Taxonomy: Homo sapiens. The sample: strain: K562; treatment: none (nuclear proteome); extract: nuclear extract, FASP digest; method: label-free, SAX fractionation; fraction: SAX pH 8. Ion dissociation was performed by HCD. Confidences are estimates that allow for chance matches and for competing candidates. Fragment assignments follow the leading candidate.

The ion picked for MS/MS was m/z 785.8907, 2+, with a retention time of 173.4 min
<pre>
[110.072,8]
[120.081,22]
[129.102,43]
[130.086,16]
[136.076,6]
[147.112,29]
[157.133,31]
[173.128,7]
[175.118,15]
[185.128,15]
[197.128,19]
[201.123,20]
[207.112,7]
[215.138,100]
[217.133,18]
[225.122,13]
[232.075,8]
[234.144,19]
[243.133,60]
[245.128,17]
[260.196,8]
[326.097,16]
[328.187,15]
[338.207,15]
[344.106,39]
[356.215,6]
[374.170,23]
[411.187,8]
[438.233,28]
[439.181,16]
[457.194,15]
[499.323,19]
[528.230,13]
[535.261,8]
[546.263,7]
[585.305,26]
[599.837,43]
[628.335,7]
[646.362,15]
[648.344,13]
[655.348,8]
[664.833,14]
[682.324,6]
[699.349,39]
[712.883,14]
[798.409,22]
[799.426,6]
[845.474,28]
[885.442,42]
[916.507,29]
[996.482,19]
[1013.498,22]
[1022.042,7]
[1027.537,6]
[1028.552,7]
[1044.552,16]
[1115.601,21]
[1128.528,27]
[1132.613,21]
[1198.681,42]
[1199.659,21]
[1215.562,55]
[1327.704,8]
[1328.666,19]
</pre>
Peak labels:
* 120.08 = F immonium
* 129.10 = y_1-H2O
* 130.09 = y_1-NH3
* 147.11 = y_1
* 173.13 = int(LS-CO)
* 201.12 = int(LS)
* 215.14 = a_2
* 225.12 = b_2-H2O
* 234.14 = y_2
* 243.13 = b_2
* 338.21 = b_3-H2O
* 356.22 = b_3
* 438.23 = y_4
* 585.31 = y_5
* 664.83 = y_12²⁺
* 682.32 = y_6-NH3
* 699.35 = y_6
* 798.41 = y_7
* 885.44 = y_8
* 996.48 = y_9-NH3
* 1013.50 = y_9
* 1128.53 = y_10
* 1215.56 = y_11
Peptide: EILSDQSVNFGFSK (very strong)
Formula: C70H107N17O24
Theoretical neutral mass: 1569.7675 Da
Share of listed intensity explained: 49%
Bonds covered: 11 of 13
Organism: Homo sapiens
Observed mass: 1569.767 Da